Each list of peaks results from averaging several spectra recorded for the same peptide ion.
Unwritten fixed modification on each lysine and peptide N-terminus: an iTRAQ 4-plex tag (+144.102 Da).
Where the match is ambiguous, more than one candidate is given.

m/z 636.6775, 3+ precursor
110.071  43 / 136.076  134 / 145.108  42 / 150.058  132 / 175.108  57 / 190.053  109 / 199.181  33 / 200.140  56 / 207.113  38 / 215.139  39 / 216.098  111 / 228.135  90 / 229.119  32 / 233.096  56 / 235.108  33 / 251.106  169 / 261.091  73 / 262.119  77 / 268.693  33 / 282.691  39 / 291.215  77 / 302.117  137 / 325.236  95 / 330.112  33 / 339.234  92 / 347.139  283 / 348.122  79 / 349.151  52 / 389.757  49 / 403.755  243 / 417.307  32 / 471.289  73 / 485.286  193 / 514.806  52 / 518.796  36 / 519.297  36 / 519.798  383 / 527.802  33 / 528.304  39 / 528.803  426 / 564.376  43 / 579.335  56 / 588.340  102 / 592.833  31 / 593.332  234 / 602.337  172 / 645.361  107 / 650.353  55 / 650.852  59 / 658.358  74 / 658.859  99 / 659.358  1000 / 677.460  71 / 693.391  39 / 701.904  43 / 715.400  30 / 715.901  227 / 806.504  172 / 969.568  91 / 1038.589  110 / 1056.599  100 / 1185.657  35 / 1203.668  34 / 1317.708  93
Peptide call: KFLEYSFNLLNTM, probability 99%
Mods: only the fixed ones | Formula: C84[13C]6H138N18[15N]2O23S | Intensity explained: 76% | Cleavages seen: 11 of 12 | Residues whose order the peaks leave open: L10-N11
Peak annotations: y1 = 150.058, y2 = 251.106, b1 = 417.307, b2 = 564.376, b2++ = 282.691, b3 = 677.460, b3++ = 339.234, b4 = 806.504, b4++ = 403.755, b5 = 969.568, b5++ = 485.286, b6 = 1056.599, b6++ = 528.803, b7 = 1203.668, b7++ = 602.337, b8 = 1317.708, b8++ = 659.358, b9++ = 715.901, y2-H2O = 233.096, y3-H2O = 347.139, y3-NH3 = 348.122, b6-H2O = 1038.589, b6-H2O++ = 519.798, b7-H2O = 1185.657, b7-H2O++ = 593.332, b8-H2O++ = 650.353, internal NL-CO = 200.140, internal SF-CO = 207.113, internal NT = 216.098, internal NL = 228.135, internal SF = 235.108, internal FN = 262.119, internal SFN = 349.151, immonium Y = 136.076, cleaved tag = 145.108, b8-H2O++ M+1 = 650.852

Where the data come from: Sample species: Plasmodium falciparum. Spectra were acquired by HCD fragmentation.